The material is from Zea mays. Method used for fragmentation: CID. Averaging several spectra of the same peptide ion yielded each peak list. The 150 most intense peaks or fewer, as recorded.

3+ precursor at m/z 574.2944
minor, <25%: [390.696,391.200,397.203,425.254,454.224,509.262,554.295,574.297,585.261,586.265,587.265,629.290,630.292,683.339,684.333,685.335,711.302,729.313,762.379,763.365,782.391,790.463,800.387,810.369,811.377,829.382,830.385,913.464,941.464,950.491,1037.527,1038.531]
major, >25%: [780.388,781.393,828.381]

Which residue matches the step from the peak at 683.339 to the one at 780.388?
The peaks are 97.049 apart, matching proline (P) with residue mass 97.053.

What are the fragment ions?
390.696  y6++
391.200  y6++ 13C
397.203  b4
425.254  y3
454.224  b5
554.295  y4
585.261  b6
586.265  b6 13C
587.265  b6 13C2
683.339  y5
684.333  b7
685.335  b7 13C
762.379  y6-H2O
763.365  y6-NH3
780.388  y6
781.393  y6 13C
782.391  y6 13C2
800.387  a9
810.369  b9-H2O
811.377  b9-H2O 13C
828.381  b9
829.382  b9 13C
830.385  b9 13C2
913.464  a10
941.464  b10
950.491  y8
1037.527  y9
1038.531  y9 13C

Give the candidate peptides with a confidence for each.
PGEIGMVSGIPEEHLR (prob. 99%)

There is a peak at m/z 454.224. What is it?
The peak at m/z 454.224 comes from b5, that is, the first 5 residues (PGEIG), charge 1+.

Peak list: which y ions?
y3, y4, y5, y6, y8 and y9.